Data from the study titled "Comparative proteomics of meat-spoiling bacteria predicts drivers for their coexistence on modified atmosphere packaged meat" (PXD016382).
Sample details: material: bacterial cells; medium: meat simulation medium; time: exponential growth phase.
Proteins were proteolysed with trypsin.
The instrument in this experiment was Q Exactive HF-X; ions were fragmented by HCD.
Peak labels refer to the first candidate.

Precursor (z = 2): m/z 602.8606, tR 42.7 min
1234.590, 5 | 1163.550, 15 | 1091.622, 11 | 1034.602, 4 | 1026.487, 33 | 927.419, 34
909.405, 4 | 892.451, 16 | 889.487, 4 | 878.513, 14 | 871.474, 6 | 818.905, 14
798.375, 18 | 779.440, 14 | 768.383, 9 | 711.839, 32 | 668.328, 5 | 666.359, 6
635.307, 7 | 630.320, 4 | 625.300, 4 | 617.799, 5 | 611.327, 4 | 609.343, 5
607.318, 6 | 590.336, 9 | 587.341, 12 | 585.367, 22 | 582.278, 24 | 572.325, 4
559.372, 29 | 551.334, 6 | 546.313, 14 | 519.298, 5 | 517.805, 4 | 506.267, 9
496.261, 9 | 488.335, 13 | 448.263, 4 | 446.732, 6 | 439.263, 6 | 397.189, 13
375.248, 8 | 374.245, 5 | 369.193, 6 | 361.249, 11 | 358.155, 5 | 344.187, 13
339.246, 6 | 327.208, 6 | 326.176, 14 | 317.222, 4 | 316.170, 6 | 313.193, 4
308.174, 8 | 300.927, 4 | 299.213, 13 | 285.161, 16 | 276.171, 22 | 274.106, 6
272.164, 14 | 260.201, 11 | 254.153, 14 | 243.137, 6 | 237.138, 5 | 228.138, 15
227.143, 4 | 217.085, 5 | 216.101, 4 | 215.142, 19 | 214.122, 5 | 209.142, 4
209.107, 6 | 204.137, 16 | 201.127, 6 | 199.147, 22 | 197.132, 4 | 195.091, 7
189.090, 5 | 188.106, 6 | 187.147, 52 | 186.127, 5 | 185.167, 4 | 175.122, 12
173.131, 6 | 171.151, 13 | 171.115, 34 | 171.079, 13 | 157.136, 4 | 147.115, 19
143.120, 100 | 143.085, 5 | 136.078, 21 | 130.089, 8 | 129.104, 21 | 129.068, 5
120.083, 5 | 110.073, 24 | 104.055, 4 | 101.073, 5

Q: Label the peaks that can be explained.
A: y1 +K at 147.12 | y5 at 666.36 | y6 +L at 779.44 | y7 +V at 878.51 | y9 +GV at 1034.60 | y9++ at 517.81 | y10 +G at 1091.62 | y10++ at 546.31 | b2 +IG at 171.12 | b3 +G at 228.14 | b4 +V at 327.21 | y1-H2O at 129.10 | y1-NH3 at 130.09 | a2 at 143.12 | a4 at 299.21 | int GGV at 214.12 | int GGVV at 313.19 | imm F at 120.08

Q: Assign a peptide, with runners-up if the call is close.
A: IGGVVLDKFEK (99%)
Another precursor seems to contribute: GITISTAHVEYETETR (3+), giving y1 at 175.12 | b3 at 272.16 | y2 at 276.17 | y4 at 506.27 | y5 at 635.31 | y6 at 798.38 | y7 at 927.42 | y8 at 1026.49 | y9 at 1163.55 | y10 at 1234.59